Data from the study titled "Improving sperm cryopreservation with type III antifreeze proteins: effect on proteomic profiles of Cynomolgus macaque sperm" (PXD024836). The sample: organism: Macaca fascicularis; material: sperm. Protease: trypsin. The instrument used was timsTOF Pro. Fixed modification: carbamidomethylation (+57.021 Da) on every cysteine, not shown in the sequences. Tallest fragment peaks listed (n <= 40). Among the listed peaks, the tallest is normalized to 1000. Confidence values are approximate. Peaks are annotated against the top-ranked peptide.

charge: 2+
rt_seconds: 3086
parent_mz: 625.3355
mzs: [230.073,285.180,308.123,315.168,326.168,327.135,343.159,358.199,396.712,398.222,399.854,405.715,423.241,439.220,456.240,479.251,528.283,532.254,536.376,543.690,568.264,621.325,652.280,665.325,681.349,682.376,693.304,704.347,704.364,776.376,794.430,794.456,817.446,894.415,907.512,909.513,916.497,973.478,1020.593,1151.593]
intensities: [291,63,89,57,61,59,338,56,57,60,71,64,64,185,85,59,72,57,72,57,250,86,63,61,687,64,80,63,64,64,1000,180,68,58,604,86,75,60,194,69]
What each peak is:
y(3)+ +TYR: 439.220
y(4)+ +E: 568.264
y(5)+ +L: 681.349
y(6)+ +L: 794.430
y(7)+ +L: 907.512
y(8)+ +L: 1020.593
b(2)+ +ND: 230.073
b(3)+ +L: 343.159
b(4)+ +L: 456.240
ID: NDLLLLETYR (very strong)
Chemical formula: C56H92N14O18 | Precursor error: -12.0 ppm | Order taken from the database: N1-D2, T8-R10